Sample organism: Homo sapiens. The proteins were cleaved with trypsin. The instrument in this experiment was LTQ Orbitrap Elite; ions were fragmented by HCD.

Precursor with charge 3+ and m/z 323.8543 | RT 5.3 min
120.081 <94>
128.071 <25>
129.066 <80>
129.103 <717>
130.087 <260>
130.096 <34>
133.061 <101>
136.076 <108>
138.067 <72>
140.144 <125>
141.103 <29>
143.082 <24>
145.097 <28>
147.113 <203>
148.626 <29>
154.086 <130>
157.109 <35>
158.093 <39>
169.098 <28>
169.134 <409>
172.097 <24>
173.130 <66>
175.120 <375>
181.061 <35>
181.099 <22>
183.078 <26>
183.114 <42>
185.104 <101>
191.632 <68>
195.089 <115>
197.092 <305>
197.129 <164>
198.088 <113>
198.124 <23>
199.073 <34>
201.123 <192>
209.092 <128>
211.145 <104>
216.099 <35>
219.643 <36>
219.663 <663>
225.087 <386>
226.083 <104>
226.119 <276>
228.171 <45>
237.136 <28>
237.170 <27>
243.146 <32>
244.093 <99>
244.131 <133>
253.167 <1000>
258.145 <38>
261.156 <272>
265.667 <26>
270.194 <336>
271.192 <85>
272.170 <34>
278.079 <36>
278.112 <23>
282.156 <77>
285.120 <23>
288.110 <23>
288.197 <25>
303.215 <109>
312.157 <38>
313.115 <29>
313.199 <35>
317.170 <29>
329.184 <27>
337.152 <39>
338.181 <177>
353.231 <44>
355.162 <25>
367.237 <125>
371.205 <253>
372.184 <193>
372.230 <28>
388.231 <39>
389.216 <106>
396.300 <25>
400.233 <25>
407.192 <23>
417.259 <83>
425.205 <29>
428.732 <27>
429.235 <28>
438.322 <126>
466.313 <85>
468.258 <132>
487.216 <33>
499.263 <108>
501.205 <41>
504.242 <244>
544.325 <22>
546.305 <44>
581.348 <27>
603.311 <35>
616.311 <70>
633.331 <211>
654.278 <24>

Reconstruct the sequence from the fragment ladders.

The precursor at m/z 323.8543 with charge 3+ has a neutral mass of 968.541 Da.

y series, C-terminal end first, starting from the mass of water plus a proton (19.018):
y1 147.113: +128.095 = K
y2 261.156: +114.043 = N
y3 389.216: +128.060 = Q
y4 504.242: +115.026 = a gap consistent with D
y5 603.311: +99.069 = V
Taking the last y ion from MH+ leaves 366.24 = a gap of unknown composition

Series: b; read from: N-terminus; start: a proton (1.007):
b2 270.194: +269.187 = tentatively L/I + R, order unknown
b4 466.313: +196.119 = tentatively P + V, order unknown

Given the precursor mass, the b ion at 270.194 and the y ion at 603.311 break bonds that are 97.05 apart: P

Together the steps give <269.187>PV<115.026>QNK, with each open stretch written as its mass.

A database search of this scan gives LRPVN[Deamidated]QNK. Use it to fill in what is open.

LR accounts for the 269.187 gap (calc. 269.185).
N[Deamidated] accounts for the 115.026 gap (calc. 115.027).
Calculated mass 968.540 Da; observed 968.541 Da.

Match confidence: 99%
Assignments:
147.11  y1
261.16  y2
389.22  y3
504.24  y4
603.31  y5
428.73  y7(2+)
270.19  b2
466.31  b4
129.10  y1-H2O
130.09  y1-NH3
243.15  y2-H2O
244.13  y2-NH3
371.21  y3-H2O
372.18  y3-NH3
487.22  y4-NH3
253.17  b2-NH3
175.12  b3-H2O(2+)
438.32  a4
312.16  internal PVN[Deamidated]
353.23  internal RPV
468.26  internal RPVN[Deamidated]
429.24  y7(2+) isotope